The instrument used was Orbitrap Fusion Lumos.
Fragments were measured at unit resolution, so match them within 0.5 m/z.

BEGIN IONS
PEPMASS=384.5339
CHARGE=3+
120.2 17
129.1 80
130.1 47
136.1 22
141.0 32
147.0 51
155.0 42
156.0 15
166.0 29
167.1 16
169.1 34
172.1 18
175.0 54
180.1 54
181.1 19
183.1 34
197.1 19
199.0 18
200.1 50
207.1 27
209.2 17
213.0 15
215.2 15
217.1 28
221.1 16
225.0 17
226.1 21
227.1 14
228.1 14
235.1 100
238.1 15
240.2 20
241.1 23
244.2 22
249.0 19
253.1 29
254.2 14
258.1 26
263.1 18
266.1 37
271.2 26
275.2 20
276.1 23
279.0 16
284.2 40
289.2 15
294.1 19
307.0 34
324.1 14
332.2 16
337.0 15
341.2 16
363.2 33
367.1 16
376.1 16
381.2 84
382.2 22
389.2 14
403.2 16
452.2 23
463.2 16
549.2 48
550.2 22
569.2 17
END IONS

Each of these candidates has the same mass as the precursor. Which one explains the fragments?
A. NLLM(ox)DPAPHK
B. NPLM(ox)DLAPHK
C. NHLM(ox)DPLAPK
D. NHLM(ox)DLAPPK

(A)
Match counts for b and y ions: 11 for A, 6 for B, 4 for C and 6 for D.

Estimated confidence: 99%
Matched peaks:
381.2  y3
129.1  y1-H2O
147.0  y1
200.1  a2
549.2  y5
284.2  y2
266.1  y2-H2O
363.2  y3-H2O
452.2  y4
382.2  y3 13C
550.2  y5 13C
275.2  y5++
341.2  b3
228.1  b2